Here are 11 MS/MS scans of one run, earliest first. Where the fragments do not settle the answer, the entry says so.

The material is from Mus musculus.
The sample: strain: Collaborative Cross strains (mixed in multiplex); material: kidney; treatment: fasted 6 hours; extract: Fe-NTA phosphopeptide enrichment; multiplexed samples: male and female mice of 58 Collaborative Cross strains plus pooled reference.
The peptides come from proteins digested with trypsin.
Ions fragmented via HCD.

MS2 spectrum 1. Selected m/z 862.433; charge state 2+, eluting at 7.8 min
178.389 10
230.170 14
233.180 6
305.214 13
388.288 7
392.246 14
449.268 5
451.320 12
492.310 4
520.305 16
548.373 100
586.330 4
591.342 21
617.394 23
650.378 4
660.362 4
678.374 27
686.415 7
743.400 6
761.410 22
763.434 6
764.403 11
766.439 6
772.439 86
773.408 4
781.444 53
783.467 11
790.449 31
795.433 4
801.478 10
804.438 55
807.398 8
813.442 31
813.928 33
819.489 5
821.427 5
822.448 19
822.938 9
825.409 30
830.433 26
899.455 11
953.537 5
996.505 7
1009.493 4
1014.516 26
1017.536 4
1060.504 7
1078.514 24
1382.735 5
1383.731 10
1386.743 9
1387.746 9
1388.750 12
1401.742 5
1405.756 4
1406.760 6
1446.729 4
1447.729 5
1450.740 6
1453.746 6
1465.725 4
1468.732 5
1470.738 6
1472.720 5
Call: [+304.2071]-SGAASM[+15.9949]PSS[+79.9663]PK[+304.2071] 98%
Modifications: a TMTpro tag on the N-terminus, oxidation on M6, phosphorylation on S9 and a TMTpro tag on K11
Molecular formula: C57[13C]14H121N14[15N]4O26PS
Calculated mass: 1722.8509 Da
Share of listed intensity explained: 43%
Organism: Mus musculus
Peaks accounted for:
178.389 10 unknown
230.170 14 unknown
233.180 6 unknown
305.214 13 intact tag
388.288 7 unknown
392.246 14 b1
449.268 5 b2
451.320 12 y1
492.310 4 a3
520.305 16 b3
548.373 100 y2
586.330 4 unknown
591.342 21 b4
617.394 23 y3-H3PO4
650.378 4 a5
660.362 4 b5-H2O
678.374 27 b5
686.415 7 unknown
743.400 6 unknown
761.410 22 b6-CH4SO
763.434 6 unknown
764.403 11 unknown
766.439 6 unknown
772.439 86 unknown
773.408 4 unknown
781.444 53 unknown
783.467 11 unknown
790.449 31 unknown
795.433 4 unknown
801.478 10 y5-H3PO4
804.438 55 unknown
807.398 8 b6-H2O
813.442 31 prec-H3PO4++
813.928 33 unknown
819.489 5 unknown
821.427 5 unknown
822.448 19 unknown
822.938 9 unknown
825.409 30 b6
830.433 26 prec-CH4SO++
899.455 11 y5
953.537 5 unknown
996.505 7 unknown
1009.493 4 b8
1014.516 26 unknown
1017.536 4 unknown
1060.504 7 unknown
1078.514 24 b9-H3PO4
1382.735 5 unknown
1383.731 10 unknown
1386.743 9 unknown
1387.746 9 unknown
1388.750 12 unknown
1401.742 5 unknown
1405.756 4 unknown
1406.760 6 unknown
1446.729 4 unknown
1447.729 5 unknown
1450.740 6 unknown
1453.746 6 unknown
1465.725 4 unknown
1468.732 5 unknown
1470.738 6 unknown
1472.720 5 unknown

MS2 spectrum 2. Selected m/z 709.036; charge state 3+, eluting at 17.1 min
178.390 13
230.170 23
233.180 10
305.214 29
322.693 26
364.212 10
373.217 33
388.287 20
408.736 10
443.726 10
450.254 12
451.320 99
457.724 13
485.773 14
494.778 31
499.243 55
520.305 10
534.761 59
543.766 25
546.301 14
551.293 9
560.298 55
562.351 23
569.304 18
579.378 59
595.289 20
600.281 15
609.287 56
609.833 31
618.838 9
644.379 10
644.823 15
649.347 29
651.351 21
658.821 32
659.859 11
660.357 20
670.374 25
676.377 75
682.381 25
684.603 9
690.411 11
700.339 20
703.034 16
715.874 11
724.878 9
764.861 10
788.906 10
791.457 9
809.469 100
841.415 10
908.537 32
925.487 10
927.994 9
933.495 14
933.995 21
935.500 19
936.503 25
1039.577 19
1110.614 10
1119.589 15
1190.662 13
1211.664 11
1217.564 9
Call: [+304.2071]-RNS[+79.9663]TATAMVTEQK[+304.2071] 95%
Modifications: a TMTpro tag on the N-terminus, phosphorylation on S3 and a TMTpro tag on K13
Molecular formula: C73[13C]14H152N21[15N]4O31PS
Calculated mass: 2124.0895 Da
Share of listed intensity explained: 69%
Organism: Mus musculus
Peaks accounted for:
178.390 13 unknown
230.170 23 unknown
233.180 10 unknown
305.214 29 intact tag
322.693 26 b3-H3PO4++
364.212 10 unknown
373.217 33 b4-H3PO4++
388.287 20 unknown
408.736 10 b5-H3PO4++
443.726 10 unknown
450.254 12 unknown
451.320 99 y1
457.724 13 b5++
485.773 14 unknown
494.778 31 b7-H3PO4++
499.243 55 b6-H2O++
520.305 10 unknown
534.761 59 b7-H2O++
543.766 25 b7++
546.301 14 unknown
551.293 9 unknown
560.298 55 b8-H3PO4++
562.351 23 y2-NH3
569.304 18 unknown
579.378 59 y2
595.289 20 unknown
600.281 15 b8-H2O++
609.287 56 b8++
609.833 31 b9-H3PO4++
618.838 9 unknown
644.379 10 b3-H3PO4
644.823 15 unknown
649.347 29 unknown
651.351 21 unknown
658.821 32 b9++
659.859 11 unknown
660.357 20 b10-H3PO4++
670.374 25 unknown
676.377 75 prec-H3PO4+++
682.381 25 unknown
684.603 9 unknown
690.411 11 y3-H2O
700.339 20 b10-H2O++
703.034 16 prec-H2O+++
715.874 11 unknown
724.878 9 b11-H3PO4++
764.861 10 b11-H2O++
788.906 10 b12-H3PO4++
791.457 9 y4-H2O
809.469 100 y4
841.415 10 unknown
908.537 32 y5
925.487 10 unknown
927.994 9 unknown
933.495 14 unknown
933.995 21 unknown
935.500 19 unknown
936.503 25 unknown
1039.577 19 y6
1110.614 10 y7
1119.589 15 b8-H3PO4
1190.662 13 unknown
1211.664 11 y8
1217.564 9 b8

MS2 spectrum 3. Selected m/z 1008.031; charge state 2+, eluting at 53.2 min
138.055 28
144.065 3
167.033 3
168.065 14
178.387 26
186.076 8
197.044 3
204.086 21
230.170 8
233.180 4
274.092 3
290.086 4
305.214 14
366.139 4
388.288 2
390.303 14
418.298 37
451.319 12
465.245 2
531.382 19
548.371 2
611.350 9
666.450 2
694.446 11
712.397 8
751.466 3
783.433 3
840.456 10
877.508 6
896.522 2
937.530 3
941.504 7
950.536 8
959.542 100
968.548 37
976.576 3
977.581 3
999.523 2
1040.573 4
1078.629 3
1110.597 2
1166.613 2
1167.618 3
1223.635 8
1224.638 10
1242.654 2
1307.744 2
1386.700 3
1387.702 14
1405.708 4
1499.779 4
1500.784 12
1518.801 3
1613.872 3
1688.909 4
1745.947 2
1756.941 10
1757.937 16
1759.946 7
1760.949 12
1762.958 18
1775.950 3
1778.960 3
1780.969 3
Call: [+304.2071]-IIYGGS[+79.9663]VTGATC[+57.0215]K[+304.2071] 99%
Modifications: a TMTpro tag on the N-terminus, phosphorylation on S6, carbamidomethylation on C12 and a TMTpro tag on K13
Molecular formula: C73[13C]14H146N17[15N]4O28PS
Calculated mass: 2014.0456 Da
Share of listed intensity explained: 32%
Organism: Mus musculus
Peaks accounted for:
138.055 28 unknown
144.065 3 unknown
167.033 3 unknown
168.065 14 unknown
178.387 26 unknown
186.076 8 unknown
197.044 3 unknown
204.086 21 unknown
230.170 8 unknown
233.180 4 unknown
274.092 3 unknown
290.086 4 unknown
305.214 14 intact tag
366.139 4 unknown
388.288 2 unknown
390.303 14 a1
418.298 37 b1
451.319 12 y1
465.245 2 unknown
531.382 19 b2
548.371 2 unknown
611.350 9 y2
666.450 2 a3
694.446 11 b3
712.397 8 y3
751.466 3 b4
783.433 3 y4
840.456 10 y5
877.508 6 b6-H3PO4
896.522 2 unknown
937.530 3 unknown
941.504 7 y6
950.536 8 unknown
959.542 100 unknown
968.548 37 unknown
976.576 3 b7-H3PO4
977.581 3 b7-H3PO4 isotope
999.523 2 prec-NH3++
1040.573 4 y7
1078.629 3 unknown
1110.597 2 unknown
1166.613 2 y9-H3PO4
1167.618 3 y9-H3PO4 isotope
1223.635 8 y10-H3PO4
1224.638 10 y10-H3PO4 isotope
1242.654 2 unknown
1307.744 2 unknown
1386.700 3 b11-H2O
1387.702 14 unknown
1405.708 4 unknown
1499.779 4 y12-H3PO4
1500.784 12 unknown
1518.801 3 unknown
1613.872 3 unknown
1688.909 4 unknown
1745.947 2 unknown
1756.941 10 unknown
1757.937 16 unknown
1759.946 7 unknown
1760.949 12 unknown
1762.958 18 unknown
1775.950 3 unknown
1778.960 3 unknown
1780.969 3 unknown

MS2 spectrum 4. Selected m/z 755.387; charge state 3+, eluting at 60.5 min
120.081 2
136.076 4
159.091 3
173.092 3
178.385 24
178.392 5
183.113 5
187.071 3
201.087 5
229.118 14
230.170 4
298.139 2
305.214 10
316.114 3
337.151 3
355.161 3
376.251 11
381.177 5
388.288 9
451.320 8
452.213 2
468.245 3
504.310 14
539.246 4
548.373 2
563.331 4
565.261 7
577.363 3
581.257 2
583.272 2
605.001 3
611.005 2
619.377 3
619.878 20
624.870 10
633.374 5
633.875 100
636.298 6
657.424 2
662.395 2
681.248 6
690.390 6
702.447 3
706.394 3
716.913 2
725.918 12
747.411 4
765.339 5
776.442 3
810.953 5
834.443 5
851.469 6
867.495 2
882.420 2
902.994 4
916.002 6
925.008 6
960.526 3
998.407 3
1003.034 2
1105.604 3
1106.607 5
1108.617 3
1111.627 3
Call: [+304.2071]-AQWGSK[+304.2071]PSTS[+79.9663]LDAEV 75%; or [+304.2071]-AQWGSK[+304.2071]PS[+79.9663]TSLDAEV 10%; or [+304.2071]-AQWGSK[+304.2071]PST[+79.9663]SLDAEV 10%
These differ only in where the modification sits.
Organism: Mus musculus
Peaks accounted for, assuming the first:
120.081 2 unknown
136.076 4 unknown
159.091 3 W immonium
173.092 3 internal-AE-CO
178.385 24 unknown
178.392 5 unknown
183.113 5 unknown
187.071 3 internal-DA
201.087 5 internal-AE
229.118 14 y2-H2O
230.170 4 unknown
298.139 2 unknown
305.214 10 intact tag
316.114 3 internal-DAE
337.151 3 unknown
355.161 3 unknown
376.251 11 b1
381.177 5 unknown
388.288 9 unknown
451.320 8 unknown
452.213 2 unknown
468.245 3 unknown
504.310 14 b2
539.246 4 unknown
548.373 2 unknown
563.331 4 unknown
565.261 7 unknown
577.363 3 internal-GSK[+304.2071]
581.257 2 unknown
583.272 2 unknown
605.001 3 unknown
611.005 2 unknown
619.377 3 unknown
619.878 20 unknown
624.870 10 b6-H2O++
633.374 5 unknown
633.875 100 b6++
636.298 6 unknown
657.424 2 unknown
662.395 2 a3
681.248 6 internal-PSTS[+79.9663]LD
690.390 6 b3
702.447 3 unknown
706.394 3 unknown
716.913 2 b8-H2O++
725.918 12 b8++
747.411 4 b4
765.339 5 unknown
776.442 3 b9++
810.953 5 b10-H3PO4++
834.443 5 b5
851.469 6 unknown
867.495 2 b11-H3PO4++
882.420 2 unknown
902.994 4 unknown
916.002 6 unknown
925.008 6 b12-H3PO4++
960.526 3 b13-H3PO4++
998.407 3 y9
1003.034 2 unknown
1105.604 3 unknown
1106.607 5 unknown
1108.617 3 unknown
1111.627 3 unknown

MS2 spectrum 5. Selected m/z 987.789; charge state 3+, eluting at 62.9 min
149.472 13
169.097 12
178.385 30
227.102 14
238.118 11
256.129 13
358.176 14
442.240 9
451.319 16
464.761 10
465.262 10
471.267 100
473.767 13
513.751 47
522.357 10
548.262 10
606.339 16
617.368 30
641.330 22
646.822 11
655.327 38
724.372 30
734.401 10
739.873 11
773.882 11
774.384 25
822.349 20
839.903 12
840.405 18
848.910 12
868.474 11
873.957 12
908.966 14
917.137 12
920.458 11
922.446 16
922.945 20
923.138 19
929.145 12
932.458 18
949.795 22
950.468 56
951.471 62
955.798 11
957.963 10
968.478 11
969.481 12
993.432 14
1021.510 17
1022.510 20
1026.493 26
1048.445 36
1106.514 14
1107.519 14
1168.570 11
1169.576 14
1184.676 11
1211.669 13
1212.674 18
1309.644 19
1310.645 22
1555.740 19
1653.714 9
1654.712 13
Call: [+304.2071]-SRS[+79.9663]PVDSPVPASMFAPEPSS[+79.9663]PGAAR 70%; or [+304.2071]-S[+79.9663]RSPVDSPVPASMFAPEPSS[+79.9663]PGAAR 15%; or [+304.2071]-SRS[+79.9663]PVDSPVPASMFAPEPS[+79.9663]SPGAAR 5%
These differ only in where the modification sits.
Organism: Mus musculus
Peaks accounted for, assuming the first:
149.472 13 unknown
169.097 12 internal-PA
178.385 30 unknown
227.102 14 internal-PE
238.118 11 internal-PAS-H2O
256.129 13 internal-PAS
358.176 14 b3++
442.240 9 unknown
451.319 16 unknown
464.761 10 b6-H3PO4++
465.262 10 b6-H3PO4++ isotope
471.267 100 y5
473.767 13 unknown
513.751 47 b6++
522.357 10 unknown
548.262 10 b7-H2O++
606.339 16 b9-H3PO4++
617.368 30 b3-H3PO4
641.330 22 unknown
646.822 11 unknown
655.327 38 b9++
724.372 30 y8-H3PO4
734.401 10 unknown
739.873 11 unknown
773.882 11 b12-H2O++
774.384 25 unknown
822.349 20 y8
839.903 12 unknown
840.405 18 unknown
848.910 12 unknown
868.474 11 unknown
873.957 12 unknown
908.966 14 unknown
917.137 12 unknown
920.458 11 unknown
922.446 16 unknown
922.945 20 unknown
923.138 19 unknown
929.145 12 unknown
932.458 18 unknown
949.795 22 unknown
950.468 56 y10-H3PO4
951.471 62 y10-H3PO4 isotope
955.798 11 unknown
957.963 10 unknown
968.478 11 unknown
969.481 12 unknown
993.432 14 unknown
1021.510 17 y11-H3PO4
1022.510 20 y11-H3PO4 isotope
1026.493 26 b6
1048.445 36 y10
1106.514 14 unknown
1107.519 14 unknown
1168.570 11 y12-H3PO4
1169.576 14 y12-H3PO4 isotope
1184.676 11 unknown
1211.669 13 b9-H3PO4
1212.674 18 b9-H3PO4 isotope
1309.644 19 b9
1310.645 22 b9 isotope
1555.740 19 unknown
1653.714 9 unknown
1654.712 13 unknown

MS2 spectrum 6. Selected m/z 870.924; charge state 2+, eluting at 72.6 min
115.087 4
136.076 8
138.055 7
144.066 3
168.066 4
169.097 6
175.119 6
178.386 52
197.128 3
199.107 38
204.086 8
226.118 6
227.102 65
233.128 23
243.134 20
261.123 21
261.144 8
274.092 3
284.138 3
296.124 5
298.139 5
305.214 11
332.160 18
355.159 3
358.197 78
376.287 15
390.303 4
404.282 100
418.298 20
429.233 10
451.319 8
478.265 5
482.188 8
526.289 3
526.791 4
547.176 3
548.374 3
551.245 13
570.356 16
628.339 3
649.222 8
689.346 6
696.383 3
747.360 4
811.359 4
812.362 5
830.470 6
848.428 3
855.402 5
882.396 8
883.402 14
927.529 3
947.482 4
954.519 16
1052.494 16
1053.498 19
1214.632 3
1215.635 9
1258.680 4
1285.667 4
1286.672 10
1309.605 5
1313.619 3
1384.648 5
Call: [+304.2071]-VPS[+79.9663]PTGEPYAPEL 95%
Modifications: a TMTpro tag on the N-terminus and phosphorylation on S3
Molecular formula: C70[13C]7H119N14[15N]2O27P
Calculated mass: 1739.8344 Da
Share of listed intensity explained: 46%
Organism: Mus musculus
Peaks accounted for:
115.087 4 unknown
136.076 8 Y immonium
138.055 7 unknown
144.066 3 unknown
168.066 4 unknown
169.097 6 unknown
175.119 6 unknown
178.386 52 unknown
197.128 3 unknown
199.107 38 unknown
204.086 8 unknown
226.118 6 unknown
227.102 65 unknown
233.128 23 unknown
243.134 20 y2-H2O
261.123 21 unknown
261.144 8 y2
274.092 3 unknown
284.138 3 unknown
296.124 5 unknown
298.139 5 internal-APE
305.214 11 intact tag
332.160 18 internal-PYA
355.159 3 unknown
358.197 78 y3
376.287 15 a1
390.303 4 unknown
404.282 100 b1
418.298 20 unknown
429.233 10 y4
451.319 8 unknown
478.265 5 unknown
482.188 8 unknown
526.289 3 unknown
526.791 4 unknown
547.176 3 unknown
548.374 3 unknown
551.245 13 unknown
570.356 16 b3-H3PO4
628.339 3 unknown
649.222 8 internal-PS[+79.9663]PTGE
689.346 6 y6
696.383 3 unknown
747.360 4 unknown
811.359 4 unknown
812.362 5 unknown
830.470 6 unknown
848.428 3 b5-H2O
855.402 5 unknown
882.396 8 unknown
883.402 14 unknown
927.529 3 unknown
947.482 4 unknown
954.519 16 b7-H3PO4
1052.494 16 b7
1053.498 19 b7 isotope
1214.632 3 b9-H3PO4
1215.635 9 unknown
1258.680 4 unknown
1285.667 4 b10-H3PO4
1286.672 10 unknown
1309.605 5 unknown
1313.619 3 unknown
1384.648 5 unknown

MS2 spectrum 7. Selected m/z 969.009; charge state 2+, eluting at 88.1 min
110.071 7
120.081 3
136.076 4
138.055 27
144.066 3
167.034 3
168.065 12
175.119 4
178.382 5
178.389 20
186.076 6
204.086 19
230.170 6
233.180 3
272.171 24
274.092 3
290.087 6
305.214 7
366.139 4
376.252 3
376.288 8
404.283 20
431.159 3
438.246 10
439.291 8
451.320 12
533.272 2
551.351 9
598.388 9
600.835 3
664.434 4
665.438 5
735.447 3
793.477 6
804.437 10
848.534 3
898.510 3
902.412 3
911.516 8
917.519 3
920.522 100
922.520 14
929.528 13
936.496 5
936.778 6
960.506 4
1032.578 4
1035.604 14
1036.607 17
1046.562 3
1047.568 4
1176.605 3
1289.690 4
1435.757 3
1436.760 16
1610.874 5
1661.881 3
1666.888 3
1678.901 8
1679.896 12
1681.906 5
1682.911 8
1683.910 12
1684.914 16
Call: [+304.2071]-VFLEELPPATPS[+79.9663]PR 95%; or [+304.2071]-VFLEELPPAT[+79.9663]PSPR 5%
These differ only in where the modification sits.
Modifications: a TMTpro tag on the N-terminus and phosphorylation on S12
Molecular formula: C80[13C]7H139N18[15N]2O27P
Calculated mass: 1936.0032 Da
Share of listed intensity explained: 28%
Organism: Mus musculus
Peaks accounted for, assuming the first:
110.071 7 unknown
120.081 3 F immonium
136.076 4 unknown
138.055 27 unknown
144.066 3 unknown
167.034 3 unknown
168.065 12 unknown
175.119 4 y1
178.382 5 unknown
178.389 20 unknown
186.076 6 unknown
204.086 19 unknown
230.170 6 unknown
233.180 3 unknown
272.171 24 y2
274.092 3 unknown
290.087 6 unknown
305.214 7 intact tag
366.139 4 unknown
376.252 3 unknown
376.288 8 a1
404.283 20 b1
431.159 3 unknown
438.246 10 y4-H3PO4
439.291 8 unknown
451.320 12 unknown
533.272 2 unknown
551.351 9 b2
598.388 9 unknown
600.835 3 unknown
664.434 4 b3
665.438 5 unknown
735.447 3 unknown
793.477 6 b4
804.437 10 y8-H3PO4
848.534 3 unknown
898.510 3 unknown
902.412 3 y8
911.516 8 unknown
917.519 3 y9-H3PO4
920.522 100 unknown
922.520 14 b5
929.528 13 unknown
936.496 5 unknown
936.778 6 unknown
960.506 4 unknown
1032.578 4 unknown
1035.604 14 b6
1036.607 17 b6 isotope
1046.562 3 y10-H3PO4
1047.568 4 unknown
1176.605 3 unknown
1289.690 4 unknown
1435.757 3 y13-H3PO4
1436.760 16 unknown
1610.874 5 unknown
1661.881 3 unknown
1666.888 3 unknown
1678.901 8 unknown
1679.896 12 unknown
1681.906 5 unknown
1682.911 8 unknown
1683.910 12 unknown
1684.914 16 unknown

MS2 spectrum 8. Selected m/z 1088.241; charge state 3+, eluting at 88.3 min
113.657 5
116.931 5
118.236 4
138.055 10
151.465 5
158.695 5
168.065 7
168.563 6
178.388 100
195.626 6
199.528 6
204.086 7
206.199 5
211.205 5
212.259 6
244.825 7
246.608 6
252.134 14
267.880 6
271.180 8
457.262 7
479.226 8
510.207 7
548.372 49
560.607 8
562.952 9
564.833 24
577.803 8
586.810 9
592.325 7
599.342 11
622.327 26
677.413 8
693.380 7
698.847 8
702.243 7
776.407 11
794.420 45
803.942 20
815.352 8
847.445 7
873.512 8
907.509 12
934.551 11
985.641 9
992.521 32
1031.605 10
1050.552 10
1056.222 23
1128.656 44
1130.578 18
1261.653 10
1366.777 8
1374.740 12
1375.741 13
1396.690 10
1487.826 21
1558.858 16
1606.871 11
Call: [+304.2071]-ADTTTPTPTAILAPGSPAS[+79.9663]PPGSLEPK[+304.2071] 60%; or [+304.2071]-ADTTTPTPTAILAPGS[+79.9663]PASPPGSLEPK[+304.2071] 40%
These differ only in where the modification sits.
Organism: Mus musculus
Peaks accounted for, assuming the first:
113.657 5 unknown
116.931 5 unknown
118.236 4 unknown
138.055 10 unknown
151.465 5 unknown
158.695 5 unknown
168.065 7 unknown
168.563 6 unknown
178.388 100 unknown
195.626 6 unknown
199.528 6 unknown
204.086 7 unknown
206.199 5 unknown
211.205 5 unknown
212.259 6 unknown
244.825 7 unknown
246.608 6 unknown
252.134 14 internal-PPG
267.880 6 unknown
271.180 8 unknown
457.262 7 unknown
479.226 8 unknown
510.207 7 unknown
548.372 49 y2
560.607 8 unknown
562.952 9 unknown
564.833 24 y8++
577.803 8 unknown
586.810 9 unknown
592.325 7 b3
599.342 11 y9-H3PO4++
622.327 26 unknown
677.413 8 y3
693.380 7 unknown
698.847 8 unknown
702.243 7 unknown
776.407 11 b5-H2O
794.420 45 b5
803.942 20 y14-H3PO4++
815.352 8 unknown
847.445 7 unknown
873.512 8 unknown
907.509 12 unknown
934.551 11 y6
985.641 9 unknown
992.521 32 b7
1031.605 10 y7
1050.552 10 unknown
1056.222 23 unknown
1128.656 44 y8
1130.578 18 unknown
1261.653 10 b10
1366.777 8 unknown
1374.740 12 b11
1375.741 13 b11 isotope
1396.690 10 unknown
1487.826 21 b12
1558.858 16 b13
1606.871 11 y14-H3PO4

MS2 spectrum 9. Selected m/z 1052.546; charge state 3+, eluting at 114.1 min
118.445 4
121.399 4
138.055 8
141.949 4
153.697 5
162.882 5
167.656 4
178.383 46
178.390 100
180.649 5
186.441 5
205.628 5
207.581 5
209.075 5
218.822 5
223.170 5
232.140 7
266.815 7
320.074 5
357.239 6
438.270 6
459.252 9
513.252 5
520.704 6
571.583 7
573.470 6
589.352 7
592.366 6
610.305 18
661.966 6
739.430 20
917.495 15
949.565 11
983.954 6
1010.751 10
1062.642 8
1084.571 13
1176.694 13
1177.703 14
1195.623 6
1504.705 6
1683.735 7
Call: [+304.2071]-SLSFPILNPALSQSSQPS[+79.9663]PPLPGSHGR 50%; or [+304.2071]-SLSFPILNPALSQSS[+79.9663]QPSPPLPGSHGR 15%; or [+304.2071]-SLSFPILNPALSQS[+79.9663]SQPSPPLPGSHGR 15%; or [+304.2071]-SLSFPILNPALS[+79.9663]QSSQPSPPLPGSHGR 15%
These differ only in where the modification sits.
Organism: Mus musculus
Peaks accounted for, assuming the first:
118.445 4 unknown
121.399 4 unknown
138.055 8 unknown
141.949 4 unknown
153.697 5 unknown
162.882 5 unknown
167.656 4 unknown
178.383 46 unknown
178.390 100 unknown
180.649 5 unknown
186.441 5 unknown
205.628 5 unknown
207.581 5 unknown
209.075 5 unknown
218.822 5 unknown
223.170 5 unknown
232.140 7 y2
266.815 7 unknown
320.074 5 unknown
357.239 6 unknown
438.270 6 internal-PILN
459.252 9 y9++
513.252 5 y5
520.704 6 unknown
571.583 7 unknown
573.470 6 unknown
589.352 7 unknown
592.366 6 b3
610.305 18 y6
661.966 6 unknown
739.430 20 b4
917.495 15 y9
949.565 11 b6
983.954 6 unknown
1010.751 10 unknown
1062.642 8 b7
1084.571 13 unknown
1176.694 13 b8
1177.703 14 b8 isotope
1195.623 6 unknown
1504.705 6 unknown
1683.735 7 unknown

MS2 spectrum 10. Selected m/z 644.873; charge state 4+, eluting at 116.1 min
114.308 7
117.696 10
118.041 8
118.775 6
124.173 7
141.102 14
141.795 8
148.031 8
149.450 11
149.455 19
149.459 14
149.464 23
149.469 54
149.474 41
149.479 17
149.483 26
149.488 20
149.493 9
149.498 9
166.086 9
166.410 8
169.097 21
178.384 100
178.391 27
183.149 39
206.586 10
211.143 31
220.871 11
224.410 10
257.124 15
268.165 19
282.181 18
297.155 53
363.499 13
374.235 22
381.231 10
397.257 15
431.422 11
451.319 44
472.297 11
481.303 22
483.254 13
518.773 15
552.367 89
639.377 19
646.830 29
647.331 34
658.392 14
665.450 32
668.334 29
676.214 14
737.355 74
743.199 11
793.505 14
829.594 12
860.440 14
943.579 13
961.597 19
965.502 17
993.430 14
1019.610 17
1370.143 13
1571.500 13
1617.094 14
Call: [+304.2071]-S[+79.9663]PVSPLAAQGIPLPAQLTK[+304.2071] 90%
Modifications: a TMTpro tag on the N-terminus, phosphorylation on S1 and a TMTpro tag on K19
Molecular formula: C102[13C]14H197N24[15N]4O34P
Calculated mass: 2575.4636 Da
Share of listed intensity explained: 35%
Organism: Mus musculus
Peaks accounted for:
114.308 7 unknown
117.696 10 unknown
118.041 8 unknown
118.775 6 unknown
124.173 7 unknown
141.102 14 unknown
141.795 8 unknown
148.031 8 unknown
149.450 11 unknown
149.455 19 unknown
149.459 14 unknown
149.464 23 unknown
149.469 54 unknown
149.474 41 unknown
149.479 17 unknown
149.483 26 unknown
149.488 20 unknown
149.493 9 unknown
149.498 9 unknown
166.086 9 unknown
166.410 8 unknown
169.097 21 unknown
178.384 100 unknown
178.391 27 unknown
183.149 39 unknown
206.586 10 unknown
211.143 31 unknown
220.871 11 unknown
224.410 10 unknown
257.124 15 internal-AQG
268.165 19 internal-GIP
282.181 18 internal-PLA
297.155 53 internal-PAQ
363.499 13 unknown
374.235 22 unknown
381.231 10 unknown
397.257 15 y4++
431.422 11 unknown
451.319 44 y1
472.297 11 y6-H2O++
481.303 22 y6++
483.254 13 unknown
518.773 15 unknown
552.367 89 y2
639.377 19 unknown
646.830 29 unknown
647.331 34 unknown
658.392 14 unknown
665.450 32 y3
668.334 29 b3
676.214 14 unknown
737.355 74 b4-H2O
743.199 11 unknown
793.505 14 y4
829.594 12 unknown
860.440 14 unknown
943.579 13 y6-H2O
961.597 19 y6
965.502 17 b6
993.430 14 unknown
1019.610 17 unknown
1370.143 13 unknown
1571.500 13 unknown
1617.094 14 unknown

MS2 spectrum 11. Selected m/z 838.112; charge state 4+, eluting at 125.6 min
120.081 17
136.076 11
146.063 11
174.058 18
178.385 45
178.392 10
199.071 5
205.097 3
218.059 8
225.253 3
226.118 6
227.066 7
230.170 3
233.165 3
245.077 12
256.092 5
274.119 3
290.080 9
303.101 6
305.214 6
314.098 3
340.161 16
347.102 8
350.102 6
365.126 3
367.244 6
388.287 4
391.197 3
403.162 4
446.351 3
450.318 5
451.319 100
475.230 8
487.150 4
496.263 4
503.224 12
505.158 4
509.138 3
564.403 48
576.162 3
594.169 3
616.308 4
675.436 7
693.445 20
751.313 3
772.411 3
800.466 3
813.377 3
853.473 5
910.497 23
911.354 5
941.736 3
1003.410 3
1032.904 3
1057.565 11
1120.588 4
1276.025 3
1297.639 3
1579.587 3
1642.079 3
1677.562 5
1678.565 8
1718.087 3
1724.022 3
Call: [+42.0106]-MEDSMDM[+15.9949]DMS[+79.9663]PLRPQNYLFGC[+57.0215]ELK[+304.2071] 85%
Modifications: acetylation on the N-terminus, oxidation on M7, phosphorylation on S10, carbamidomethylation on C21 and a TMTpro tag on K24
Molecular formula: C132[13C]7H219N32[15N]2O49PS5
Calculated mass: 3348.4207 Da
Share of listed intensity explained: 72%
Organism: Mus musculus
Peaks accounted for:
120.081 17 F immonium
136.076 11 Y immonium
146.063 11 a1
174.058 18 b1
178.385 45 unknown
178.392 10 unknown
199.071 5 unknown
205.097 3 internal-FG
218.059 8 internal-GC[+57.0215]
225.253 3 unknown
226.118 6 internal-PQ
227.066 7 internal-ED-H2O
230.170 3 unknown
233.165 3 unknown
245.077 12 internal-ED
256.092 5 unknown
274.119 3 unknown
290.080 9 internal-C[+57.0215]E
303.101 6 b2
305.214 6 intact tag
314.098 3 unknown
340.161 16 internal-PQN
347.102 8 internal-GC[+57.0215]E
350.102 6 unknown
365.126 3 internal-FGC[+57.0215]
367.244 6 internal-PLR
388.287 4 unknown
391.197 3 internal-NYL
403.162 4 internal-C[+57.0215]EL
446.351 3 unknown
450.318 5 unknown
451.319 100 y1
475.230 8 unknown
487.150 4 b4-H2O
496.263 4 internal-RPQN
503.224 12 internal-PQNY
505.158 4 b4
509.138 3 internal-MDM[+15.9949]D
564.403 48 y2
576.162 3 unknown
594.169 3 unknown
616.308 4 internal-PQNYL
675.436 7 y3-H2O
693.445 20 y3
751.313 3 unknown
772.411 3 unknown
800.466 3 unknown
813.377 3 unknown
853.473 5 y4
910.497 23 y5
911.354 5 unknown
941.736 3 unknown
1003.410 3 unknown
1032.904 3 unknown
1057.565 11 y6
1120.588 4 unknown
1276.025 3 unknown
1297.639 3 unknown
1579.587 3 b13-H3PO4
1642.079 3 unknown
1677.562 5 b13
1678.565 8 b13 isotope
1718.087 3 unknown
1724.022 3 unknown